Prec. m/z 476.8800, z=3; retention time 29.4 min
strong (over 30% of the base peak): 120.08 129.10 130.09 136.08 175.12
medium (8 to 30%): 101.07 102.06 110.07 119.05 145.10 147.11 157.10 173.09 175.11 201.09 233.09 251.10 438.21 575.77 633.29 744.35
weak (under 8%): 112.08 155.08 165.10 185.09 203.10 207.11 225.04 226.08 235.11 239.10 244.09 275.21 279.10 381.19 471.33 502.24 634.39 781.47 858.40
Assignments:
| m/z | ion |
|---|---|
| 175.12 | y1 +R |
| 381.19 | y6^2 |
| 438.21 | y7^2 +N |
| 502.24 | y8^2 +Q |
| 575.77 | y9^2 +F |
| 633.29 | y10^2 +D |
| 279.10 | b2 +YD |
| 744.35 | y6-17 |
| 251.10 | a2 |
| 157.10 | internal-PS-28 |
| 185.09 | internal-PS |
| 101.07 | imm(Q) |
| 120.08 | imm(F) |
| 136.08 | imm(Y) |
Peptide call: YDFQNPSRMDR - high
Modified residues: none
Backbone bonds with an ion: 6 of 10
Source protein: SWI/SNF complex subunit SMARCC2 (SMARCC2, Q8TAQ2)
Precursor neutral mass: 1427.618 Da

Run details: The specimen is from Homo sapiens. The sample: material: peripheral blood mononuclear cells; treatment: inflammatory stimulation plus dexamethasone; extract: nuclear proteins; method: Q Exactive LC-MS/MS. The proteins were cleaved with trypsin. These are HCD spectra.